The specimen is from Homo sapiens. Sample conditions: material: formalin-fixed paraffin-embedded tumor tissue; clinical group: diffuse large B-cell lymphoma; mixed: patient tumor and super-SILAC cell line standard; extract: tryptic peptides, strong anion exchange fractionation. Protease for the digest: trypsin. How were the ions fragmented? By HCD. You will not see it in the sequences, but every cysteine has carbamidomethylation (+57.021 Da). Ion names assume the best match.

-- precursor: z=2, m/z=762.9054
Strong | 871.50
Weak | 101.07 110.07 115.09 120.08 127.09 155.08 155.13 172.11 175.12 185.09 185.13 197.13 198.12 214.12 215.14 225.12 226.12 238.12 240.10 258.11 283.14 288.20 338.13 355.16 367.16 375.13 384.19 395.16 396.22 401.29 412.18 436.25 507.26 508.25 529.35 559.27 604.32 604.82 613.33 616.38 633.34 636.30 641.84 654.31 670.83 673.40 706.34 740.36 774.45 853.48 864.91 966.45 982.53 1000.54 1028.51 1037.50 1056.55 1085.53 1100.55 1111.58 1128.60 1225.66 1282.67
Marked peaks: [(871.50, "y8"), (1000.54, "y9"), (226.12, "internal PQ"), (613.33, "y11++"), (283.14, "internal GPQ"), (412.18, "internal GPQE"), (355.16, "internal PQE"), (641.84, "y12++"), (215.14, "a2"), (396.22, "internal LGPQ"), (175.12, "y1"), (101.07, "Imm-Q"), (636.30, "b6-H2O"), (507.26, "b5-H2O"), (673.40, "y6"), (155.08, "internal GP"), (1282.67, "y12"), (604.82, "y11-NH3++"), (774.45, "y7"), (127.09, "internal GP-CO"), (258.11, "internal QE"), (225.12, "b2-H2O"), (1128.60, "y10"), (288.20, "y2"), (1111.58, "y10-NH3"), (654.31, "b6"), (1225.66, "y11"), (436.25, "y8++"), (982.53, "y9-H2O"), (616.38, "y5"), (853.48, "y8-H2O"), (401.29, "y3"), (604.32, "y11-H2O++"), (529.35, "y4"), (240.10, "internal QE-H2O"), (198.12, "internal PQ-CO")]
Sequences that fit:
  ELGPQEPTGSQLLR: confident, 99%
Formula: C65H109N19O23
Theoretical neutral mass: 1523.7944 Da
Mass error: +1.2 ppm
Intensity explained: 78%
Bonds covered: 12 of 13